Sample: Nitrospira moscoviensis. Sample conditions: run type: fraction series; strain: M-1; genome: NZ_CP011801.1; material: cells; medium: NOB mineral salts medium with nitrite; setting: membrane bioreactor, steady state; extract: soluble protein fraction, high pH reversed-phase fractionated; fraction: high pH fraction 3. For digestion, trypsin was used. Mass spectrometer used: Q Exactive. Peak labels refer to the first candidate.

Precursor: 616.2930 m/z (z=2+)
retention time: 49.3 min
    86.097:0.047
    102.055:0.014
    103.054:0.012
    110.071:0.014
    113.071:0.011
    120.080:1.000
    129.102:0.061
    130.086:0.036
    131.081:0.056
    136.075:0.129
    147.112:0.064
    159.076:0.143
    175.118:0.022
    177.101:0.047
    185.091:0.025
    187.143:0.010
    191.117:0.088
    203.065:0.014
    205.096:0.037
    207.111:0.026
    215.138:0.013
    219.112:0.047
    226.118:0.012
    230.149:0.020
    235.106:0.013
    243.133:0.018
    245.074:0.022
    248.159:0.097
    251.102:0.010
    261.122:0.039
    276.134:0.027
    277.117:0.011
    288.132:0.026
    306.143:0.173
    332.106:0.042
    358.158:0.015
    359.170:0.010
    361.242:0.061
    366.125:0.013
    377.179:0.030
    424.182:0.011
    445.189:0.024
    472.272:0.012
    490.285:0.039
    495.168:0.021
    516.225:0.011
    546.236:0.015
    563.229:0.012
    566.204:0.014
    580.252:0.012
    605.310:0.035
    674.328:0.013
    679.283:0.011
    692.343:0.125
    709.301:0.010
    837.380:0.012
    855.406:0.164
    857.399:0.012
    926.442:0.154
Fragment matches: Imm-F = 120.080, b3 = 306.143, y7 = 855.406, y8 = 926.442, b2 = 159.076, Imm-Y = 136.075, y6 = 692.343, y2 = 248.159, internal FA-CO = 191.117, y1 = 147.112, y3 = 361.242, y1-H2O = 129.102, a2 = 131.081, Imm-L/I = 86.097, internal FA = 219.112, internal GF-CO = 177.101, internal SDE = 332.106, y4 = 490.285, internal GF = 205.096, y1-NH3 = 130.086, y5 = 605.310, b4 = 377.179, internal GFA = 276.134, internal AY-CO = 207.111, b3-H2O = 288.132, internal SDEL = 445.189, internal DE = 245.074, internal YSDE = 495.168, y2-H2O = 230.149, internal EL = 243.133, internal DEL = 358.158, internal SD = 203.065, Imm-E = 102.055, internal AY = 235.106, internal YSD = 366.125, internal LT = 215.138, y6-H2O = 674.328, y4-H2O = 472.272, b4-H2O = 359.170, internal LT-CO = 187.143, internal YS = 251.102
Peptide: TGFAYSDELTK 99%
PTMs: none | Calculated monoisotopic mass: 1230.5768 Da | Mass error: -4.4 ppm | Intensity explained: 92% | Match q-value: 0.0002 | Precursor neutral mass: 1230.571 Da